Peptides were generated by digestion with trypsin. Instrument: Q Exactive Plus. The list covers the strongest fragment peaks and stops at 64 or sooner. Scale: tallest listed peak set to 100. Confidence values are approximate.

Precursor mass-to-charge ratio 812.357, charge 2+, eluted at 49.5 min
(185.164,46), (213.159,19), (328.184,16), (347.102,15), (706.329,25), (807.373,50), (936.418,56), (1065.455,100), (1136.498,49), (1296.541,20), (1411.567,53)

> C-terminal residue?
Arginine [R].

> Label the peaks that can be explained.
706.329 y6, 807.373 y7 +T, 936.418 y8 +E, 1065.455 y9 +E, 1136.498 y10 +A, 1296.541 y11 +C[Carbamidomethyl], 1411.567 y12 +D, 213.159 b2 +VL, 328.184 b3 +D, 185.164 a2, 347.102 int(DC[Carbamidomethyl]A)

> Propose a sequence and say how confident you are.
VLDC[Carbamidomethyl]AEETNSAVC[Carbamidomethyl]R (high, 99%)

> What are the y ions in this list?
y6, y7, y8, y9, y10, y11 and y12.